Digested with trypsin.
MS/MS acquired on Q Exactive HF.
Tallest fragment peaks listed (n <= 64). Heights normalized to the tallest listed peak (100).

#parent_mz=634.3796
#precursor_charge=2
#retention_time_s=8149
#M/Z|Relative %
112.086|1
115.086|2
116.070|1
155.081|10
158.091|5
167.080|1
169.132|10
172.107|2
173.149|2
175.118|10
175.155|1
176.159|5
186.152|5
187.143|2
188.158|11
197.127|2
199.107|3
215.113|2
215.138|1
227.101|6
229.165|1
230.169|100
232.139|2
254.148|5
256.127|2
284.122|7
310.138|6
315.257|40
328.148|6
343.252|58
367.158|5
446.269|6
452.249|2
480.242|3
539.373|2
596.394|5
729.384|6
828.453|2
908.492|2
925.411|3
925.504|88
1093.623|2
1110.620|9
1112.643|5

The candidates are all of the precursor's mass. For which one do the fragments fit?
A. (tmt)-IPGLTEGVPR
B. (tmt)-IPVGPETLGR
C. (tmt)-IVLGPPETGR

B
Matched fragment ions of the b and y series: 4 for A, 9 for B and 4 for C.

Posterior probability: 99%
Assigned peaks:
230.169 → whole tag
925.504 → y9
343.252 → b1
315.257 → a1
175.118 → y1
155.081 → int. GP
169.132 → int. PV-CO
284.122 → int. GPE
446.269 → y4
328.148 → int. PET
310.138 → int. PET-H2O
227.101 → int. PE
729.384 → y7
596.394 → b4
254.148 → int. PVG
158.091 → y1-NH3
199.107 → int. PE-CO
480.242 → int. PVGPE
187.143 → int. TL-CO
828.453 → y8
215.113 → y2-NH3
197.127 → int. PV
539.373 → b3
232.139 → y2
215.138 → int. TL
112.086 → imm. R-NH3